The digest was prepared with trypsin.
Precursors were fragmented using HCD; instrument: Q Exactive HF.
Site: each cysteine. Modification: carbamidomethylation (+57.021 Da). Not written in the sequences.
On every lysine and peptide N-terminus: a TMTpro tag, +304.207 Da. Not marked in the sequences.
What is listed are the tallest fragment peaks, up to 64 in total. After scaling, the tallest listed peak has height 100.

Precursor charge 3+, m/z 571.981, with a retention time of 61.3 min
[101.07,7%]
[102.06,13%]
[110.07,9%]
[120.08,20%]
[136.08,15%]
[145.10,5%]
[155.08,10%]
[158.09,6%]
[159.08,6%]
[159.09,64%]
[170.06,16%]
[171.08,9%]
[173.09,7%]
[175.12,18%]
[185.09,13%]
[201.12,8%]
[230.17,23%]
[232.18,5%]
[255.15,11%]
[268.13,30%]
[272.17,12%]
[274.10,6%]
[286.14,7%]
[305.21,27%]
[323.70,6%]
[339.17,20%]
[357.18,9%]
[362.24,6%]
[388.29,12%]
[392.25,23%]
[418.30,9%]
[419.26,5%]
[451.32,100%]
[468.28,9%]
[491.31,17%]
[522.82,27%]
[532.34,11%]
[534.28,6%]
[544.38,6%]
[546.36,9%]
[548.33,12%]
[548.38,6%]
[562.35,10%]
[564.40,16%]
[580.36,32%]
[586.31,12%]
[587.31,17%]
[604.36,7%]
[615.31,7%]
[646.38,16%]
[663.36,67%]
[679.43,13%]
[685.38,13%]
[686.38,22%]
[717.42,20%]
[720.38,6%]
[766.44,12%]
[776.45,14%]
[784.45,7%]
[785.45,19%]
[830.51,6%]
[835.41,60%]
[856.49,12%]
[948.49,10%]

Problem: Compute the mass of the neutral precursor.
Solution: A neutral mass of 1712.921 Da follows from (m/z − 1.00728) × 3.

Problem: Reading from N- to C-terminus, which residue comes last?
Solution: Lysine, written K.

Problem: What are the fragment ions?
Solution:
y1 +K: 451.32
y2 +E: 580.36
y3 +W: 766.44
b1 +S: 392.25
b2 +V: 491.31
b3 +G: 548.33
b5 +GD: 720.38
b6 +D: 835.41
b7 +I: 948.49
y2-H2O: 562.35
imm E: 102.06
imm W: 159.09
intact tag: 305.21

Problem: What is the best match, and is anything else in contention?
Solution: SVGGDDIWEK
Conf.: almost certain, 98%

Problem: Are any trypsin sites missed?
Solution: None.

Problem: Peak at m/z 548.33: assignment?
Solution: The m/z 548.33 peak is b3, meaning the first 3 residues (SVG), charge 1+.

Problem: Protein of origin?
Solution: Threonine--tRNA ligase, chloroplastic/mitochondrial 2 (EMB2761, F4IFC5), residues 440 to 449; the same sequence is also encoded elsewhere (other genes: 4).